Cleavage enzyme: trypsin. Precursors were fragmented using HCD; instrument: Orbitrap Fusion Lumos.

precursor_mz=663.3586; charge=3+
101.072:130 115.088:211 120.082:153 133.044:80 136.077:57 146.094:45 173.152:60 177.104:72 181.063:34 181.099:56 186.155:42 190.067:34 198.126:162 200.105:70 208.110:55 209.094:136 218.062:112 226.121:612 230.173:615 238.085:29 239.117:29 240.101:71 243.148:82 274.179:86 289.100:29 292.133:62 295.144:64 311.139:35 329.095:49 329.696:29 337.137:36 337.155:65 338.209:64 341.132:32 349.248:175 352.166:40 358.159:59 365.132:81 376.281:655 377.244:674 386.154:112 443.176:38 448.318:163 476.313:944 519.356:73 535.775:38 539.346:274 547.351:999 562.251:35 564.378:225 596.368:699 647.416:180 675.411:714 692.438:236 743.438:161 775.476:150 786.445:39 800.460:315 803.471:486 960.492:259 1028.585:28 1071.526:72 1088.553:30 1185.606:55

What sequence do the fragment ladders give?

Precursor m/z 663.3586 at 3+ works out to 1987.054 Da neutral mass.

Start at 19.018 (water plus a proton) and follow the y series from the C-terminus:
y1 376.281: +357.263 = K(+229.16)
y2 539.346: +163.065 = Y
y3 596.368: +57.022 = G
y4 743.438: +147.070 = F
y5 800.460: +57.022 = G
y6 960.492: +160.032 = C(+57.02)
y7 1088.553: +128.061 = Q
y8 1185.606: +97.053 = P
Gap from the last y ion to MH+: 802.46 = an unresolved gap

b ions read from the N-terminal end; the starting point is a proton (1.007):
b1 377.244: +376.237 = F with the terminal +229.16
b2 476.313: +99.069 = V
b3 547.351: +71.038 = A
b4 675.411: +128.060 = Q
b5 803.471: +128.060 = Q
b7 1028.585: +225.114 = possibly P + Q (order not shown)

Assigned peptide (tmt)-FVAQQPQC(cam)GFGYK(tmt), theoretical mass 1987.039 Da.

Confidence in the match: 0.99
Ion assignments:
101.072,imm(Q)
120.082,imm(F)
133.044,imm(C(cam))
136.077,imm(Y)
190.067,int(C(cam)G-CO)
198.126,int(QP-CO)
200.105,int(AQ)
218.062,int(C(cam)G)
226.121,int(QP)
230.173,cleaved tag
289.100,int(QC(cam))
349.248,a1+
365.132,int(C(cam)GF)
376.281,y1+
377.244,b1+
386.154,int(PQC(cam))
443.176,int(PQC(cam)G)
448.318,a2+
476.313,b2+
519.356,a3+
539.346,y2+
547.351,b3+
596.368,y3+
647.416,a4+
675.411,b4+
743.438,y4+
775.476,a5+
786.445,b5-NH3+
800.460,y5+
803.471,b5+
960.492,y6+
1028.585,b7+
1071.526,y7-NH3+
1088.553,y7+
1185.606,y8+